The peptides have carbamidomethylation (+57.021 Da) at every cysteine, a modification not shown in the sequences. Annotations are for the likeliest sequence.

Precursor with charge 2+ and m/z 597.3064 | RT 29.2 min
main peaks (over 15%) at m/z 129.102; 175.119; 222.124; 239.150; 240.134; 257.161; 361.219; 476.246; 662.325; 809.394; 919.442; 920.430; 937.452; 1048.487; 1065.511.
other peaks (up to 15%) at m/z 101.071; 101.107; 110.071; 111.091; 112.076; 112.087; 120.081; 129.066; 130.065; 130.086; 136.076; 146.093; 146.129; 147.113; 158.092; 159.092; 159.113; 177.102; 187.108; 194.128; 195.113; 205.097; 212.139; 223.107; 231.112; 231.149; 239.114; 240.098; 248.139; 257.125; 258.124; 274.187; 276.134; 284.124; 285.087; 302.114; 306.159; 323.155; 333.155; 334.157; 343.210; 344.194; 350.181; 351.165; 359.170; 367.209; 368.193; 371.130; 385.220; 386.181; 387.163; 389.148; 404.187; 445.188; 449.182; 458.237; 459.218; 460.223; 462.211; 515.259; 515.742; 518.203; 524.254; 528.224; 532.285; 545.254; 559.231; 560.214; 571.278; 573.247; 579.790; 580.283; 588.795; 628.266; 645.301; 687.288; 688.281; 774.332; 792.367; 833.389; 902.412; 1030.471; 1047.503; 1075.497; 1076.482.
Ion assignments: 175.119 = y1 +R | 274.187 = y2 +V | 361.219 = y3 +S | 476.246 = y4 +D | 662.325 = y5 +W | 809.394 = y6 +F | 937.452 = y7 +Q | 1065.511 = y8 +Q | 257.161 = b2 +KQ | 385.220 = b3 +Q | 532.285 = b4 +F | 833.389 = b6 +WD | 920.430 = b7 +S | 158.092 = y1-NH3 | 343.210 = y3-H2O | 344.194 = y3-NH3 | 458.237 = y4-H2O | 459.218 = y4-NH3 | 645.301 = y5-NH3 | 323.155 = y5-NH3++ | 792.367 = y6-NH3 | 919.442 = y7-H2O | 460.223 = y7-H2O++ | 1047.503 = y8-H2O | 1048.487 = y8-NH3 | 524.254 = y8-H2O++ | 239.150 = b2-H2O | 240.134 = b2-NH3 | 367.209 = b3-H2O | 368.193 = b3-NH3 | 515.259 = b4-NH3 | 902.412 = b7-H2O | 101.107 = a1 | 588.795 = p-NH3++ | 159.113 = internal SV-CO | 187.108 = internal SV | 248.139 = internal QF-CO | 257.125 = internal QQ | 276.134 = internal QF | 302.114 = internal WD | 306.159 = internal FW-CO | 334.157 = internal FW | 389.148 = internal WDS | 449.182 = internal FWD | 462.211 = internal QFW | 101.071 = immonium Q | 112.087 = immonium R-NH3 | 120.081 = immonium F | 159.092 = immonium W
Best match: KQQFWDSVR
Conf.: 99%
Runners-up: none
Elemental formula: C54H80N16O15 | Calculated monoisotopic mass: 1192.5989 Da | Share of listed intensity explained: 71% | Cleavages seen: 8 of 8

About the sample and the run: Conditions of this sample: run type: standard. Peptide fragmentation: HCD. The sample consists of synthetic peptides.